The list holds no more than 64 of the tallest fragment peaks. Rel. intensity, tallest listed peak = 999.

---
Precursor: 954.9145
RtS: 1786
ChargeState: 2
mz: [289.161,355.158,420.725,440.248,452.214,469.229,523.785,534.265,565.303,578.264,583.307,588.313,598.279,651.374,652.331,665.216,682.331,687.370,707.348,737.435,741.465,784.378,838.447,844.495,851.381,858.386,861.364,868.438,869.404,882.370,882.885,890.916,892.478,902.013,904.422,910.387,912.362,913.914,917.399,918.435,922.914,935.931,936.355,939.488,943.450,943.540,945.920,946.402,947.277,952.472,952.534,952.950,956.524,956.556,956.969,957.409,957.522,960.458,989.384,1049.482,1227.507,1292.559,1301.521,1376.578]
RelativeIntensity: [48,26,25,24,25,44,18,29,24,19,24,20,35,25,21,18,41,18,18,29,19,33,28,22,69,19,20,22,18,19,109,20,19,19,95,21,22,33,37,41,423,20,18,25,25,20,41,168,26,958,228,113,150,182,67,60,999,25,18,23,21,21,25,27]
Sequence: GSPNIEM[Oxidation]DEHTFM[Oxidation]VNR
Confidence in the match: strong, 90%
PTMs: oxidation on M7 and oxidation on M13
Molecular formula: C78H121N23O29S2
Observed mass: 1907.814 Da
Annotated peaks:
289.161,y2
682.331,y5
1049.482,y8
882.885,y14++
598.279,b6
989.384,b9
1376.578,y11-CH4SO
917.399,y15-H2O++
452.214,b5-NH3
922.914,precursor-CH4SO++
946.402,precursor-NH3++

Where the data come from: Sampled organism(s): Arabidopsis thaliana. Protein digestion was performed with trypsin. Source instrument: maXis.